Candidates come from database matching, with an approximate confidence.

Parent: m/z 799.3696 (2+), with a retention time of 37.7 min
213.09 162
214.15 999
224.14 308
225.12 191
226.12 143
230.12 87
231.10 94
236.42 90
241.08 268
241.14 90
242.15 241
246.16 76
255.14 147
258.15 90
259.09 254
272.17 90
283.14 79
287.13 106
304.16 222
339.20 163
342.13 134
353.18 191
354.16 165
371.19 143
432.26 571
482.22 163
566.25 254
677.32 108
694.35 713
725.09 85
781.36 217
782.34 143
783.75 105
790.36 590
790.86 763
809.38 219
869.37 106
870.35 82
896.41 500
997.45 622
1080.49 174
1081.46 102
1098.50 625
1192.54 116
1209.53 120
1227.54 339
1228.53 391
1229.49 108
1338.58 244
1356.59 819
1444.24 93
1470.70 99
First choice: QIEETTSDFDREK (confidence 99%)
Mods: none | Monoisotopic mass: 1596.7267 Da | Precursor error: -1.3 ppm | Share of listed intensity explained: 74% | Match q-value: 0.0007 | Stretches of unproven order: Q1-I2, F9-D10, R11-K13
Identified fragments: 214.15 -> a2, 1356.59 -> y11, 790.86 -> precursor-H2O^2+ iso1, 694.35 -> y5, 1098.50 -> y9, 997.45 -> y8, 790.36 -> precursor-H2O^2+, 432.26 -> y3, 896.41 -> y7, 1227.54 -> y10, 224.14 -> b2-H2O, 241.08 -> internal EE-H2O, 259.09 -> internal EE, 1338.58 -> y11-H2O, 242.15 -> b2, 809.38 -> y6, 225.12 -> b2-NH3, 353.18 -> b3-H2O, 1080.49 -> y9-H2O, 354.16 -> b3-NH3, 482.22 -> b4-H2O, 213.09 -> internal ET-H2O, 371.19 -> b3, 1209.53 -> y10-H2O, 677.32 -> y5-NH3, 231.10 -> internal ET, 258.15 -> y2-H2O

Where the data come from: Sample details: organism: enrichment culture dominated by Candidatus Alkanivorans nitratireducens; material: enrichment culture cells; treatment: butane and nitrate; time: Phase 2 (nitrite reduction after nitrate depletion); setting: anaerobic bioreactor. Digested with trypsin. Mass spectrometer: Q Exactive. Fragmentation method: HCD.